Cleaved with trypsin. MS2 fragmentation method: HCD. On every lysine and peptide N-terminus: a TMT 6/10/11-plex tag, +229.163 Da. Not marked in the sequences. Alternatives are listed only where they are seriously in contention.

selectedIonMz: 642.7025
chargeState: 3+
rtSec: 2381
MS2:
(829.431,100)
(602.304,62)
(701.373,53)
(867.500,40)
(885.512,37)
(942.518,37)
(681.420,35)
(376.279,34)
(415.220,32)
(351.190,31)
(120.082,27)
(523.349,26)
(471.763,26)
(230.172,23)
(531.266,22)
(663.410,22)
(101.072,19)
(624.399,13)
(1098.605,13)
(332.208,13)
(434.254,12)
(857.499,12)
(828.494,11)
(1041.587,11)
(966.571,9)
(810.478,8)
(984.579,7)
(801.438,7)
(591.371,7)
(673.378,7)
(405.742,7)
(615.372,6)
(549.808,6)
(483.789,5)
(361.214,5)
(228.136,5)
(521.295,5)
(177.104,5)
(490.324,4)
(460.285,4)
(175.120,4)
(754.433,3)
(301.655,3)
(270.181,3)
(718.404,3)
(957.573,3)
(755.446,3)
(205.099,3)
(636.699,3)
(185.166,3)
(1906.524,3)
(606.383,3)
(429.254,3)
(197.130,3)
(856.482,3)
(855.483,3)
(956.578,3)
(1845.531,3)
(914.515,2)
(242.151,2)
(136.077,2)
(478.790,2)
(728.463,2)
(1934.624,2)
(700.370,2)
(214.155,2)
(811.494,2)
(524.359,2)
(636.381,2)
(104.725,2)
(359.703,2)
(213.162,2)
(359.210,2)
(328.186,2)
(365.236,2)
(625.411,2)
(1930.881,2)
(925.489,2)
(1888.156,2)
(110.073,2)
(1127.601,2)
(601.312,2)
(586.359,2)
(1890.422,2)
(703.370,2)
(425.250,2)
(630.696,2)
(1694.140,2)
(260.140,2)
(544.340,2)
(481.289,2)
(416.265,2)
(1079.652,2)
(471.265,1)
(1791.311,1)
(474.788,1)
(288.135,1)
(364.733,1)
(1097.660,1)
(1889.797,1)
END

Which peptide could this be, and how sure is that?
EGDAVQLVGFGTFK, confident, 99%

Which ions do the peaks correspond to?
101.072 Imm-Q, 120.082 Imm-F, 177.104 int GF-CO, 185.166 int LV-CO, 205.099 int GF, 213.162 int LV, 214.155 int QL-CO, 228.136 int VQ, 230.172 intact tag, 242.151 int QL, 270.181 int LVG, 332.208 y4-H2O 2+, 376.279 y1, 405.742 y5-H2O 2+, 434.254 y6-H2O 2+, 483.789 y7-H2O 2+, 523.349 y2, 531.266 b3, 602.304 b4, 606.383 y3-H2O, 624.399 y3, 636.699 parent-H2O 3+, 663.410 y4-H2O, 673.378 a5, 681.420 y4, 701.373 b5, 801.438 a6, 810.478 y5-H2O, 828.494 y5, 829.431 b6, 867.500 y6-H2O, 885.512 y6, 925.489 b7-NH3, 942.518 b7, 966.571 y7-H2O, 984.579 y7, 1041.587 b8, 1079.652 y8-H2O, 1097.660 y8, 1098.605 b9

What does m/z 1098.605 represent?
The ion b9 accounts for m/z 1098.605: the first 9 residues (EGDAVQLVG), charge 1+.

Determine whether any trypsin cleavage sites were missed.
None.